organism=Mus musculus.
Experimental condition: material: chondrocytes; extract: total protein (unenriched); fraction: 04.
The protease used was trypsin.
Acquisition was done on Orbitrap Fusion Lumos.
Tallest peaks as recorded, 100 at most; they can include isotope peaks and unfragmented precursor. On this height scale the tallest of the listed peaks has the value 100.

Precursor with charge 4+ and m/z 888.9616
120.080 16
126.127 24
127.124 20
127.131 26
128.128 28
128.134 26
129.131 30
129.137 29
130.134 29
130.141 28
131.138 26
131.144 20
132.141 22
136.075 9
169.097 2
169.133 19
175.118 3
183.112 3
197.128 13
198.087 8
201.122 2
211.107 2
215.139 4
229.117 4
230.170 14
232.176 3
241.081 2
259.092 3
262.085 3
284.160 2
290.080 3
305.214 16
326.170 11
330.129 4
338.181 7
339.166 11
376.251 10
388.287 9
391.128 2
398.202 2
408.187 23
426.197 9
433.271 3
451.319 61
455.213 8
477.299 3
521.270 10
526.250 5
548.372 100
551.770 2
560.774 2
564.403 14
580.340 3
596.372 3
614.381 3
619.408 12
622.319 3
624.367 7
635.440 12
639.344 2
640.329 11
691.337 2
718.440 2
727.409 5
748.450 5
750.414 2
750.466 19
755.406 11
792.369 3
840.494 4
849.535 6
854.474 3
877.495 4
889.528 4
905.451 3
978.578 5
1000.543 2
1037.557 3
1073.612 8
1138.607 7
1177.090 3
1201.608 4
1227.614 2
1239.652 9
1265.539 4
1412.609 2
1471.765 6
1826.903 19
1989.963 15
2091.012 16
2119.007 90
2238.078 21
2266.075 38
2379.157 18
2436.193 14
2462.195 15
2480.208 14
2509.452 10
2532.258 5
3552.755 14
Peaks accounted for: 451.319 is y1 +K[TMTpro]; 548.372 is y2 +P; 619.408 is y3 +A; 748.450 is y4 +E; 877.495 is y5 +E; 1073.612 is y7 +PV; 376.251 is b1 +[TMTpro]-A; 477.299 is b2 +T; 624.367 is b3 +F; 755.406 is b4 +M; 854.474 is b5 +V; 1471.765 is b11; 1826.903 is b14 +PEE; 1989.963 is b15 +Y; 2119.007 is b16 +E; 2266.075 is b17 +F; 2379.157 is b18 +L; 2480.208 is b19 +T; 2462.195 is b19-H2O; 596.372 is a3; 727.409 is a4; 2091.012 is a16; 2238.078 is a17; 169.097 is internal AP; 169.133 is internal PV-CO; 197.128 is internal PV; 201.122 is internal VE-CO; 211.107 is internal VE-H2O; 215.139 is internal LT; 229.117 is internal VE; 241.081 is internal EE-H2O; 259.092 is internal EE; 326.170 is internal PVE; 330.129 is internal EEA; 455.213 is internal PVEE; 526.250 is internal PVEEA; 120.080 is imm(F); 136.075 is imm(Y); 305.214 is intact tag; 126.127 is reporter ion; 127.124 is reporter ion; 127.131 is reporter ion; 128.128 is reporter ion; 128.134 is reporter ion; 129.131 is reporter ion; 129.137 is reporter ion; 130.134 is reporter ion; 130.141 is reporter ion; 131.138 is reporter ion; 131.144 is reporter ion; 132.141 is reporter ion
Suggested sequence: [TMTpro]-ATFMVGSYGPRPEEYEFLTPVEEAPK[TMTpro] [very high]
Theoretical neutral mass: 3551.8144 Da | Explained intensity: 75% | Precursor neutral mass: 3551.817 Da